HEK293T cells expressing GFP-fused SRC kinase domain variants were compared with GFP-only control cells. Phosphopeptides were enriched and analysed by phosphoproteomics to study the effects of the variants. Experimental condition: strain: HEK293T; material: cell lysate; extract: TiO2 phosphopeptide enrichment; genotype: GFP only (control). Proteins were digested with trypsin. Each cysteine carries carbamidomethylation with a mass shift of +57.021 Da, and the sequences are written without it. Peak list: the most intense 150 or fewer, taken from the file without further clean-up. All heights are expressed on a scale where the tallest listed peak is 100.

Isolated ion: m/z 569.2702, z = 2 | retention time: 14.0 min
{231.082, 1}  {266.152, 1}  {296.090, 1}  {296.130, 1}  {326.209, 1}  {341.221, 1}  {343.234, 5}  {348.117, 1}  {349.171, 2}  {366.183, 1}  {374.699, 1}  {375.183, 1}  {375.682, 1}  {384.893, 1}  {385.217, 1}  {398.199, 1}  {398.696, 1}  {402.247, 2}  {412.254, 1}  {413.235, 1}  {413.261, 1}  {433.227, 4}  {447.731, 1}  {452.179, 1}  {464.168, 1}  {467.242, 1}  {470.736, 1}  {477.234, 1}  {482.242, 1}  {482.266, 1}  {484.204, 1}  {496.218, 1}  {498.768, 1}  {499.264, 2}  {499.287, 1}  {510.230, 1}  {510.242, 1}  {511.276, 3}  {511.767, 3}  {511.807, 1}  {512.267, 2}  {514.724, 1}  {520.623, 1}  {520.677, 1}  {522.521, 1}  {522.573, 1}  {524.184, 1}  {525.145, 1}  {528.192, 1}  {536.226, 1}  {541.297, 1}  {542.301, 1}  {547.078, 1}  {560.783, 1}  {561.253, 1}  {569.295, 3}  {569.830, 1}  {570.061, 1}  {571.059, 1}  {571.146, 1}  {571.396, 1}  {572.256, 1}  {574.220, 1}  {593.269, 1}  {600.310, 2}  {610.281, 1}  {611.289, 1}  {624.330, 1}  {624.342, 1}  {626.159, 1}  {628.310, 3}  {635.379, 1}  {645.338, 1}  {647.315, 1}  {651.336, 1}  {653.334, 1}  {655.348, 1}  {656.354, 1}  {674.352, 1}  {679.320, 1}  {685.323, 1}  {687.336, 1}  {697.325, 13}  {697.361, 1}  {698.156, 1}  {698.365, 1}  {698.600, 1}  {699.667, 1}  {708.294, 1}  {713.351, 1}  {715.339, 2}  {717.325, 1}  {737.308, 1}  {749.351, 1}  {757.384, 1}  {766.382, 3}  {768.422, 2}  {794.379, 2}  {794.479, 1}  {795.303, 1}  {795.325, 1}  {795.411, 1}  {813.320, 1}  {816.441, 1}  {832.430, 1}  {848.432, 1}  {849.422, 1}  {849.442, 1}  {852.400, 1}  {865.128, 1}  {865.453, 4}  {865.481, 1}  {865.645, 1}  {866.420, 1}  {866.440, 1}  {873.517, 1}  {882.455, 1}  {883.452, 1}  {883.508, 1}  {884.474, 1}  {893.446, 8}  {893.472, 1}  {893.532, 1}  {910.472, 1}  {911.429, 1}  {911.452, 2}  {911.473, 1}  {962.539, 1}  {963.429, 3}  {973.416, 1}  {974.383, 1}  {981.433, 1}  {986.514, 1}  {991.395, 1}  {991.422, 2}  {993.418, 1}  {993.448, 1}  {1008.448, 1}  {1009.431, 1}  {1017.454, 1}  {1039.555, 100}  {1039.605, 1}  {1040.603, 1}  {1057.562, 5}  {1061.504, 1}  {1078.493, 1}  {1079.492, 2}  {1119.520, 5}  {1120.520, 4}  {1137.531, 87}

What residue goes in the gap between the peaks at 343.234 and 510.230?
The gap comes to 166.996. The residue that fits is serine (S) with phosphorylation, residue mass 166.998.

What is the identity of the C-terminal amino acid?
K = lysine.

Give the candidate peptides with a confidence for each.
RDLNES(+79.97)PVK, 0.99

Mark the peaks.
326.209 = y3-NH3, 343.234 = y3, 349.171 = b6-H3PO4 2+, 385.217 = b3, 412.254 = y4-H3PO4, 482.242 = b4-NH3, 496.218 = b8 2+, 499.264 = b4, 510.230 = y4, 541.297 = y5-H3PO4, 600.310 = a5, 611.289 = b5-NH3, 628.310 = b5, 655.348 = y6-H3PO4, 697.325 = b6-H3PO4, 768.422 = y7-H3PO4, 794.379 = b7-H3PO4, 795.303 = b6, 883.452 = y8-H3PO4, 893.446 = b8-H3PO4, 963.429 = y8-H2O, 973.416 = b8-H2O, 981.433 = y8, 991.422 = b8, 1137.531 = p

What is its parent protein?
BRCA1-A complex subunit RAP80 (UIMC1, Q96RL1), residues 672 to 680.

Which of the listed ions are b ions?
b3, b4, b5, b6 and b8.

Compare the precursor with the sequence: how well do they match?
Calculated m/z: 569.2686; error: +2.8 ppm.

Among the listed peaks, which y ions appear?
y3, y4 and y8.